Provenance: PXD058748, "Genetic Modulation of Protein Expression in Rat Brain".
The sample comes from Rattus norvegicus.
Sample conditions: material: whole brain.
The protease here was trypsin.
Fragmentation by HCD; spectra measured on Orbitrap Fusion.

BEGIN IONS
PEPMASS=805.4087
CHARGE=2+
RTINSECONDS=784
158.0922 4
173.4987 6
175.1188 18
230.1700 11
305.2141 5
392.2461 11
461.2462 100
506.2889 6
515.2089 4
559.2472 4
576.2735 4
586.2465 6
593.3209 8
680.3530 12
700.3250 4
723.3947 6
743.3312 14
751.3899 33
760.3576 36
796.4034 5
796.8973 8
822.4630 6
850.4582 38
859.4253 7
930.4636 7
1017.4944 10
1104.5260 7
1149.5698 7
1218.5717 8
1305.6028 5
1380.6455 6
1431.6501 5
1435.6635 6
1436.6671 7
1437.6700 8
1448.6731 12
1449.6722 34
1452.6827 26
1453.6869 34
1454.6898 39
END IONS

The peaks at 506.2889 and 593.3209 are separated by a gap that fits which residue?
The separation is 87.0320, consistent with serine (S) at residue mass 87.0320.

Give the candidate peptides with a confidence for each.
- (tmtpro)-SNSSAVPSDSQAR - secure, 99%

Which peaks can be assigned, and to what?
175.1188 [y1] | 461.2462 [y4] | 576.2735 [y5] | 760.3576 [y7] | 859.4253 [y8] | 930.4636 [y9] | 1017.4944 [y10] | 1104.5260 [y11] | 1218.5717 [y12] | 392.2461 [b1] | 506.2889 [b2] | 593.3209 [b3] | 680.3530 [b4] | 751.3899 [b5] | 850.4582 [b6] | 1149.5698 [b9] | 158.0922 [y1-NH3] | 559.2472 [y5-NH3] | 743.3312 [y7-NH3] | 723.3947 [a5] | 822.4630 [a6] | 796.4034 [precursor-H2O 2+] | 796.8973 [precursor-NH3 2+] | 515.2089 [internal PSDSQ] | 586.2465 [internal PSDSQA] | 305.2141 [cleaved tag]

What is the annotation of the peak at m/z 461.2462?
m/z 461.2462 is due to y4, that is, the last 4 residues (SQAR), charge 1+.